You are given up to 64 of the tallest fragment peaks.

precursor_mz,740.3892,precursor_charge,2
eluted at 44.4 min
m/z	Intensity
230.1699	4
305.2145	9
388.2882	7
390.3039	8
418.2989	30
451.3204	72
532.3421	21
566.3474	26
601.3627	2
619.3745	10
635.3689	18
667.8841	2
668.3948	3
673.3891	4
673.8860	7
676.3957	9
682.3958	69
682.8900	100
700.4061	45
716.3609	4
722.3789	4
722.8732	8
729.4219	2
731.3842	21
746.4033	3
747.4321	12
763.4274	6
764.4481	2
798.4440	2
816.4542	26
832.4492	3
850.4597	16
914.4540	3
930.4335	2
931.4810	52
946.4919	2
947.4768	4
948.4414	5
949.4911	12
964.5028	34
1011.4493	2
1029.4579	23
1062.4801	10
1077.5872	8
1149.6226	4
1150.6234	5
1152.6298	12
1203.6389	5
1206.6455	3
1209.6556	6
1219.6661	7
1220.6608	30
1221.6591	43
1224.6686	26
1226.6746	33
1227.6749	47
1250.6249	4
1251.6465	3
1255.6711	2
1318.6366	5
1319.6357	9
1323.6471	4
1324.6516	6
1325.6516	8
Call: (tmtpro)-LNSQS(ph)DK(tmtpro) [low, 50%]; or (tmtpro)-INSQS(ph)DK(tmtpro) [low, 50%]
Leucine and isoleucine cannot be told apart here.
Fragment matches for the first candidate:
* 305.2145 = whole tag
* 390.3039 = a1
* 418.2989 = b1
* 451.3204 = y1
* 532.3421 = b2
* 566.3474 = y2
* 601.3627 = b3-H2O
* 619.3745 = b3
* 635.3689 = y3-H3PO4
* 729.4219 = b4-H2O
* 731.3842 = p-H2O(2+)
* 747.4321 = b4
* 763.4274 = y4-H3PO4
* 816.4542 = b5-H3PO4
* 850.4597 = y5-H3PO4
* 930.4335 = y5-H2O
* 931.4810 = b6-H3PO4
* 948.4414 = y5
* 964.5028 = y6-H3PO4
* 1011.4493 = b6-H2O
* 1029.4579 = b6
* 1062.4801 = y6

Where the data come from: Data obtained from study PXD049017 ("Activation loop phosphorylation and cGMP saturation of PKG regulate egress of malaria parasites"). In terms of species, the sample is from Plasmodium falciparum 3D7. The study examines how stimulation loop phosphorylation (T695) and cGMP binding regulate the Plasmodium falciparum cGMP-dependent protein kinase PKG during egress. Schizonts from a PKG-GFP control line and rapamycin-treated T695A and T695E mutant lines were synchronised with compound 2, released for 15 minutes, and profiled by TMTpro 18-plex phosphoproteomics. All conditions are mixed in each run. enzyme=trypsin. Acquired on Orbitrap Eclipse with CID.